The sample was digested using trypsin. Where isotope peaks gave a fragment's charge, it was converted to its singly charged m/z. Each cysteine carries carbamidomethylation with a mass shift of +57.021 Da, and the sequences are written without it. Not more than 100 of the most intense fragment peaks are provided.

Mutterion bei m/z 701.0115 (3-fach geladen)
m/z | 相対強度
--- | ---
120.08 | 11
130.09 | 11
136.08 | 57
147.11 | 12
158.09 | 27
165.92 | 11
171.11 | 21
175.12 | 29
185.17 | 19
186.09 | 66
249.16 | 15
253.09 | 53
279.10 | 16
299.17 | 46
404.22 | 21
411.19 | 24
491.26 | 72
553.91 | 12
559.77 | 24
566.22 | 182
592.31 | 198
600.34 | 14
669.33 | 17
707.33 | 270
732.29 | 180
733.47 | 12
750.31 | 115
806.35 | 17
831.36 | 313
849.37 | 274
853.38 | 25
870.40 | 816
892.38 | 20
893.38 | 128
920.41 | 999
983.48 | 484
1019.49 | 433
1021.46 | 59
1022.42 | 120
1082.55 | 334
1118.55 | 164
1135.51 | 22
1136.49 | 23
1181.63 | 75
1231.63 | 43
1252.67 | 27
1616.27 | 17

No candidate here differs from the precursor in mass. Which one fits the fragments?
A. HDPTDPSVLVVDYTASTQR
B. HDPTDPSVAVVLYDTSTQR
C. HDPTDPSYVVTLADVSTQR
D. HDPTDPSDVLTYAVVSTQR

B, HDPTDPSVAVVLYDTSTQR. Counting the matched b and y ions gives 8 for A, 18 for B, 6 for C and 6 for D.

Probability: 99%
Marked peaks: 136.08 is imm(Y), 158.09 is y1-NH3, 171.11 is internal-VA, 175.12 is y1, 253.09 is b2, 279.10 is internal-YD, 404.22 is y3, 491.26 is y4, 559.77 is b11++, 566.22 is b5, 592.31 is y5, 707.33 is y6, 732.29 is b7-H2O, 750.31 is b7, 831.36 is b8-H2O, 849.37 is b8, 870.40 is y7, 920.41 is b9, 983.48 is y8, 1019.49 is b10, 1082.55 is y9, 1118.55 is b11, 1181.63 is y10, 1231.63 is b12